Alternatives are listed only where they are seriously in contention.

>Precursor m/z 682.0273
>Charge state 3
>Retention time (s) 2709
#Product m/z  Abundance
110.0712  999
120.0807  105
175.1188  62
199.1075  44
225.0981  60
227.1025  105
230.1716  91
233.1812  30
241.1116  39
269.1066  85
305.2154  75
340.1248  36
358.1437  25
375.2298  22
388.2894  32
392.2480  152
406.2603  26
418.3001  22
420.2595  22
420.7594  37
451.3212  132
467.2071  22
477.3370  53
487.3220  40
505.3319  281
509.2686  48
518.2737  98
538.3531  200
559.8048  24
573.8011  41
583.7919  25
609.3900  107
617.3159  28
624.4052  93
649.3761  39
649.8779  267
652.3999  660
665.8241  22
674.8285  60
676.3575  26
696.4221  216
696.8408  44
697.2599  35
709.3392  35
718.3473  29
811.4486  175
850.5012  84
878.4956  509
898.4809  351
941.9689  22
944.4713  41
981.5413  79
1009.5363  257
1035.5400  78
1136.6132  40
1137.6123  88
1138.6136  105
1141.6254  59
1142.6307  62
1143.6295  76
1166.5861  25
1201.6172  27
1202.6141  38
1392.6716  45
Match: (tmtpro)-SIFPEMHSDSASK(tmtpro)
Match confidence: 0.99
Modified residues: a TMTpro tag on the N-terminus and a TMTpro tag on K13
Cleavages seen: 11 of 12
Protein match: Rho GTPase-activating protein 17 (ARHGAP17, Q68EM7)
Neutral mass: 2043.060 Da
Assignments:
110.07	immonium H
120.08	immonium F
199.11	PE-CO internal
225.10	HS internal
227.10	PE internal
241.11	MH-CO internal
269.11	MH internal
305.22	cleaved tag
340.12	HSD internal
358.14	PEM internal
392.25	b1
451.32	y1
477.34	a2
487.32	b2-H2O
505.33	b2
509.27	y7-H2O 2+
518.27	y7 2+
538.35	y2
573.80	b7 2+
583.79	y8 2+
609.39	y3
617.32	b8 2+
624.41	a3
652.40	b3
665.82	b9-H2O 2+
674.83	b9 2+
676.36	precursor-NH3 3+
696.42	y4
696.84	y10 2+
697.26	PEMHSD internal
709.34	b10-H2O 2+
718.35	b10 2+
811.45	y5
850.50	a5
878.50	b5
898.48	y6
981.54	a6
1009.54	b6
1035.54	y7
1166.59	y8
1392.67	y10

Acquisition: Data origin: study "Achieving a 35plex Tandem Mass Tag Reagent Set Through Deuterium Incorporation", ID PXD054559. Species sampled: Homo sapiens. Sample details: material: cells. The digesting enzyme was trypsin. Fragmentation method: HCD.